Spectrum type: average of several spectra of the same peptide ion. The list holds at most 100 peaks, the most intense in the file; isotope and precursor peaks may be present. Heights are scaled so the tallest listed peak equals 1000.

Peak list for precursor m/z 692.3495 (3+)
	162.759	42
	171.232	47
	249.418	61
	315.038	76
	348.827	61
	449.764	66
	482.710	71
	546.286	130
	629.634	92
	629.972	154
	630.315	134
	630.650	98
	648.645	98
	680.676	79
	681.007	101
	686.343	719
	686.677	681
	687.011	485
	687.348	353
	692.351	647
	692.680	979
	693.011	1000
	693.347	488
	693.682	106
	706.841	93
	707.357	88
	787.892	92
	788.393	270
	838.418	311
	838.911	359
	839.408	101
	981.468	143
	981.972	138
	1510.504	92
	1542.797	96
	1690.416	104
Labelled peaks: y5 = 546.286, y13(2+) = 787.892, y14(2+) = 838.418, y17(2+) = 981.468, parent-18(3+) = 686.343, parent(3+) = 692.351, parent-18(3+) iso1 = 686.677, parent-18(3+) iso2 = 687.011, parent-18(3+) iso3 = 687.348, parent(3+) iso1 = 692.680, parent(3+) iso2 = 693.011, parent(3+) iso3 = 693.347, y14(2+) iso1 = 838.911, y14(2+) iso2 = 839.408, y17(2+) iso1 = 981.972
Interpretation: LGTQTYIC[Carbamidomethyl]NVNHKPSNTK
Chance of being right: 0.60

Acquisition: Fragmentation method: HCD.